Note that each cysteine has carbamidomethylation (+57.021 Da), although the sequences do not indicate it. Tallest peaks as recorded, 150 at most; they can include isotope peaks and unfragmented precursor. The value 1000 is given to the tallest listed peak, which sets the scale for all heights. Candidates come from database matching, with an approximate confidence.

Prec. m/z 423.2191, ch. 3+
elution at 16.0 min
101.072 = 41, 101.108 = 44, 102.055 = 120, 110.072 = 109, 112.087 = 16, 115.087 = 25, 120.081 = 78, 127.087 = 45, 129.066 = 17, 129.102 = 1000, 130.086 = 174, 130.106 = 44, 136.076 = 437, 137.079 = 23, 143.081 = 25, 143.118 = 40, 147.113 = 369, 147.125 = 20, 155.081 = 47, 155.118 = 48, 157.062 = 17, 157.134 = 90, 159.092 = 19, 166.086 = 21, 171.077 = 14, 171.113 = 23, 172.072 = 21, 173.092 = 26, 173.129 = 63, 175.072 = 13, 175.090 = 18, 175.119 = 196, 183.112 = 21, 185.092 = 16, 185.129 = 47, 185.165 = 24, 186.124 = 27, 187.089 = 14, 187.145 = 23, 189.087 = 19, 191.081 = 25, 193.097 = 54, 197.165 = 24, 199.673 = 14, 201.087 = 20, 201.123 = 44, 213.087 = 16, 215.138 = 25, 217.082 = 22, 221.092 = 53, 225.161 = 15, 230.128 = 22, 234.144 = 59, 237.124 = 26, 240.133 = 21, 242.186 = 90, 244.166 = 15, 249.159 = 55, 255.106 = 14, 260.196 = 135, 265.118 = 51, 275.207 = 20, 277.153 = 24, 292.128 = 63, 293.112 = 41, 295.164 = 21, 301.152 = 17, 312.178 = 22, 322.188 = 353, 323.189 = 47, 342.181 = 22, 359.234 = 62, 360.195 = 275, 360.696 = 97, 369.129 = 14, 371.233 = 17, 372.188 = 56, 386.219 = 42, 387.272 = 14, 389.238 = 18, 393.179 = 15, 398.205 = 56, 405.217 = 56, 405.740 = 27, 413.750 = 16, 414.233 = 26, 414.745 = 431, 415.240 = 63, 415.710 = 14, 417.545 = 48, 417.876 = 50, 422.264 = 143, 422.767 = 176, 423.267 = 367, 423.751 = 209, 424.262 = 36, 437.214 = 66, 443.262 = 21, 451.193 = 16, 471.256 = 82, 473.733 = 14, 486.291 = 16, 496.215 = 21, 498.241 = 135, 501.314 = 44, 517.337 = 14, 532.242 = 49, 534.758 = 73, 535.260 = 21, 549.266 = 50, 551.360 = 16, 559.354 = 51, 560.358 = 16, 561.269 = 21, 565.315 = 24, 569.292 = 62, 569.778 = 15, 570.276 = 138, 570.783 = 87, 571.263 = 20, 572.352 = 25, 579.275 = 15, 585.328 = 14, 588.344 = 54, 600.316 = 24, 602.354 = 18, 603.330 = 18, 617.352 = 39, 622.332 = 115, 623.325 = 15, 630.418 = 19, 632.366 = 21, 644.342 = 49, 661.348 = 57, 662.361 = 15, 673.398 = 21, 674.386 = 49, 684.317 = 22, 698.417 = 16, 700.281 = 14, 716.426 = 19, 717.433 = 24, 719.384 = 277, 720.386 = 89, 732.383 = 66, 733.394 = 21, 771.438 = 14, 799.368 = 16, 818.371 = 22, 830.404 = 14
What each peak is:
175.119 → y1
322.188 → y2
437.214 → y3
622.332 → y5
719.384 → y6
360.195 → y6++
534.758 → y9++
570.276 → y10++
549.266 → b5
473.733 → b9++
415.710 → y7-H2O++
561.269 → y10-H2O++
183.112 → b2-NH3
240.133 → b3-NH3
120.081 → b3-H2O++
532.242 → b5-NH3
101.108 → a1
417.545 → p-NH3+++
292.128 → internal-AGY
301.152 → internal-GKD
398.205 → internal-PGKD
102.055 → immonium E
112.087 → immonium R-NH3
136.076 → immonium Y
137.079 → immonium Y isotope
323.189 → y2 isotope
360.696 → y6++ isotope
417.876 → p-NH3+++ isotope
535.260 → y9++ isotope
570.783 → y10++ isotope
720.386 → y6 isotope
Sequence: KAGYEPGKDFR - 0.99
Mods: none
Calculated mass: 1266.6357 Da
Bond coverage: 7 of 10
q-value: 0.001
Observed mass: 1266.635 Da
Residues the ladder does not order: G3-E5, G7-K8

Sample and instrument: Protease: trypsin.